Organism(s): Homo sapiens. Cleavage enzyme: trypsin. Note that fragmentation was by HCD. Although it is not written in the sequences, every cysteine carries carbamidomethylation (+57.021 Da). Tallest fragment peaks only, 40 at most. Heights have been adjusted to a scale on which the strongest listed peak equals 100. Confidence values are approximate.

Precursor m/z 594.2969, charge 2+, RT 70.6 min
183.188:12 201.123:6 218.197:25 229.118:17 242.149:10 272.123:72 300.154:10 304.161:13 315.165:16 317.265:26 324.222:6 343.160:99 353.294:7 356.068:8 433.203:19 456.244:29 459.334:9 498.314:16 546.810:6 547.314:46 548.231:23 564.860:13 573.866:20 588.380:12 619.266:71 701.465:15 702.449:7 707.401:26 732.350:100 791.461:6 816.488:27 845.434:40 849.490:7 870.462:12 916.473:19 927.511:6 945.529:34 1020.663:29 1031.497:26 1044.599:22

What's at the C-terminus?
Arginine (R).

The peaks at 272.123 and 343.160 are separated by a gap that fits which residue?
The gap amounts to 71.037; the matching residue is alanine (A) at residue mass 71.037.

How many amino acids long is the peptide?
A total of 10 residues.

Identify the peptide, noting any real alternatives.
1) (+43.01)-LDALLADEER (very strong, 99%)

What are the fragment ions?
304.161 [y2]; 433.203 [y3]; 548.231 [y4]; 619.266 [y5]; 732.350 [y6]; 845.434 [y7]; 916.473 [y8]; 1031.497 [y9]; 272.123 [b2]; 343.160 [b3]; 456.244 [b4]; 315.165 [a3]; 300.154 [int(DAL)]

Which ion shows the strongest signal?
The signal at m/z 732.350 is annotated y6: the last 6 residues (LADEER), charge 1+.

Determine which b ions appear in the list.
b2, b3 and b4.

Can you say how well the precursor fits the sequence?
The computed m/z is 594.2988; the error is therefore -3.1 ppm.